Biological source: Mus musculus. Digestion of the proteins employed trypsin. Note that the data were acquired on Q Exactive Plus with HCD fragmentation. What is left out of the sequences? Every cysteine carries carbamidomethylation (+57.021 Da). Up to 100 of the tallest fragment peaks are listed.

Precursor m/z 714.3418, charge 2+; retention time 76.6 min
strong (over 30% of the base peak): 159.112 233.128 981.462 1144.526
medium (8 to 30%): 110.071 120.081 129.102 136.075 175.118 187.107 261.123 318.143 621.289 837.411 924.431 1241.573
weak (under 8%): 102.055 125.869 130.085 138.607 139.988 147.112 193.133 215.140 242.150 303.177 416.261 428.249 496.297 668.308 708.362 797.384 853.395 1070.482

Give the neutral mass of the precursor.
The expression (m/z − 1.00728) × 2 evaluates to 1426.669 Da.

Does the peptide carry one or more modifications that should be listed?
No, there is none to report.

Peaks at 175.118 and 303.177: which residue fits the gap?
Between the peaks lies a gap of 128.059, matching glutamine (Q), for which the residue mass is 128.059.

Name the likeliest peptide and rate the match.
{"SVPYGSEEYLQR": "high"}

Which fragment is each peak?
imm(E) at 102.06, imm(Y) at 136.08, a2 at 159.11, y1 at 175.12, b2 at 187.11, PY-CO internal at 233.13, LQ internal at 242.15, PY internal at 261.12, y2 at 303.18, PYG internal at 318.14, y3 at 416.26, y10++ at 621.29, y5 at 708.36, y6 at 837.41, y7 at 924.43, y8 at 981.46, y9 at 1144.53, y10 at 1241.57